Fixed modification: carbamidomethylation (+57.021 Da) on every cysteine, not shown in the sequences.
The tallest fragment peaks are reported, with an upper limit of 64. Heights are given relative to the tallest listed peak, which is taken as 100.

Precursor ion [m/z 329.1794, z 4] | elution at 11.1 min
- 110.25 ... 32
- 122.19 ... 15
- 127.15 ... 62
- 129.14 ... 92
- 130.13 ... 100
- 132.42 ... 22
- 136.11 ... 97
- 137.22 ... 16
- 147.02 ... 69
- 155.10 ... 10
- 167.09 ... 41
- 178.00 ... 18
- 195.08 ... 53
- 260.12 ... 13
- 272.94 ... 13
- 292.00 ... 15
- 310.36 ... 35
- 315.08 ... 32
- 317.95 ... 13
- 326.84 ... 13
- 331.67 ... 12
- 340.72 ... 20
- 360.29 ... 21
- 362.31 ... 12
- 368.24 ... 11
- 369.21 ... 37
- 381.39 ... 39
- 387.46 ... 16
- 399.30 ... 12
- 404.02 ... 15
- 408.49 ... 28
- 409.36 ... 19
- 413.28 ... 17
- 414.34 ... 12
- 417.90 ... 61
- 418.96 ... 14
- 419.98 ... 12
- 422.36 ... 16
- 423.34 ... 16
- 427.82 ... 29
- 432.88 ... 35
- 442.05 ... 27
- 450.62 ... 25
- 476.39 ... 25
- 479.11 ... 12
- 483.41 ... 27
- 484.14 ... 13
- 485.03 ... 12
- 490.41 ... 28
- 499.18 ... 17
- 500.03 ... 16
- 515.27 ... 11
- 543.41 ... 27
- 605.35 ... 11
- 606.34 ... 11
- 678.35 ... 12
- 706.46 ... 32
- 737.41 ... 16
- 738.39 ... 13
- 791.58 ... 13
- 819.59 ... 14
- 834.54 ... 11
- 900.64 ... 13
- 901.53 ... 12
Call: GPGHTVRGEYLK
Confidence in the match: 99%
Elemental formula: C58H92N18O17; Calculated monoisotopic mass: 1312.6888 Da; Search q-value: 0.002; Taxon: Methylorubrum extorquens; Neutral mass: 1312.688 Da
Identified fragments:
- 110.25: immonium H
- 127.15: a2
- 129.14: y1-H2O
- 136.11: immonium Y
- 147.02: y1
- 155.10: b2
- 260.12: y2
- 387.46: y10+++
- 423.34: y3
- 432.88: y7++
- 483.41: y8++

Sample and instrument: Material from Methylorubrum extorquens PA1 was analysed. Sample conditions: strain: PA1; material: bacterial cells. Digestion: trypsin. Measured on Orbitrap Fusion (HCD). Fragment masses are of low resolution, good to about 0.5 m/z.